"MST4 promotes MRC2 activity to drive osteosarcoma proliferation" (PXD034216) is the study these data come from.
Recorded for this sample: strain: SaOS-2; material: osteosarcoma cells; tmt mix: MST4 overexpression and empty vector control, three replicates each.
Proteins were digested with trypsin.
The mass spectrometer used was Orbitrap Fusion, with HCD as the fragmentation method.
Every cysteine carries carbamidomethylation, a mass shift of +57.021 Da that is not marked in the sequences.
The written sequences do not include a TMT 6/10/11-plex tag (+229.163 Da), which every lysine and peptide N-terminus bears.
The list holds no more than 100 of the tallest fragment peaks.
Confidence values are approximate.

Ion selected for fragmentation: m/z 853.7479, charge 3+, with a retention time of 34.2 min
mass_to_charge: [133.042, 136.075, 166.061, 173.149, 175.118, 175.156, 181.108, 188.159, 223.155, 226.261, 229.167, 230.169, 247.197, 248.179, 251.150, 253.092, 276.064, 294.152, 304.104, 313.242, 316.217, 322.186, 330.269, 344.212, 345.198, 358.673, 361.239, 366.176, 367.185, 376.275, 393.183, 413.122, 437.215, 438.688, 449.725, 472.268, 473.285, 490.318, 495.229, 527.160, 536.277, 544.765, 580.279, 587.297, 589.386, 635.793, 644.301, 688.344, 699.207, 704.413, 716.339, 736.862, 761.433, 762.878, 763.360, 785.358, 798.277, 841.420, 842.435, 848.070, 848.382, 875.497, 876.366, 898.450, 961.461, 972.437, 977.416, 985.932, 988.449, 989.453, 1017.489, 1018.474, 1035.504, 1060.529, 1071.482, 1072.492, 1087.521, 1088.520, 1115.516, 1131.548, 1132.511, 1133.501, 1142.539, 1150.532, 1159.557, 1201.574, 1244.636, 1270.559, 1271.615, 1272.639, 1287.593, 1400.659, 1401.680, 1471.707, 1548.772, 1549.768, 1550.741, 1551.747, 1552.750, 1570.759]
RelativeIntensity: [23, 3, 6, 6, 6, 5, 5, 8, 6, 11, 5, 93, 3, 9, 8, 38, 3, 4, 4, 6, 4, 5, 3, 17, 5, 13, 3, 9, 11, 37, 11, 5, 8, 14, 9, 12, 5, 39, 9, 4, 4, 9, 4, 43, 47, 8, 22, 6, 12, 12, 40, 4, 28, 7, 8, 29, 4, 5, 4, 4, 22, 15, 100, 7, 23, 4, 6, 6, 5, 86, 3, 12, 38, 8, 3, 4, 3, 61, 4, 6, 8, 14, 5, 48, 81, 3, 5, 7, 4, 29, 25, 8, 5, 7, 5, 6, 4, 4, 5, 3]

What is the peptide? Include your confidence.
NQDECIVALHDCNGDVNK [99%]

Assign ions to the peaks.
* 376.28 = y1
* 490.32 = y2
* 589.39 = y3
* 704.41 = y4
* 761.43 = y5
* 1035.50 = y7
* 1150.53 = y8
* 1287.59 = y9
* 644.30 = y9^2+
* 1471.71 = y11
* 842.44 = y13^2+
* 344.21 = b1
* 472.27 = b2
* 587.30 = b3
* 716.34 = b4
* 876.37 = b5
* 989.45 = b6
* 1088.52 = b7
* 1159.56 = b8
* 1272.64 = b9
* 985.93 = b15^2+
* 473.29 = y2-17
* 1017.49 = y7-18
* 1018.47 = y7-17
* 1132.51 = y8-18
* 1133.50 = y8-17
* 1270.56 = y9-17
* 1142.54 = b8-17
* 977.42 = b15-17^2+
* 316.22 = a1
* 688.34 = a4
* 961.46 = a6
* 1060.53 = a7
* 848.07 = parent-17^3+
* 223.16 = internal LH-28
* 251.15 = internal LH
* 253.09 = internal HD
* 276.06 = internal DC
* 322.19 = internal ALH
* 366.18 = internal LHD
* 413.12 = internal HDC
* 437.22 = internal ALHD
* 133.04 = imm C(cam)
* 230.17 = cleaved tag

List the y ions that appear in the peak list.
y1, y2, y3, y4, y5, y7, y8, y9, y11 and y13.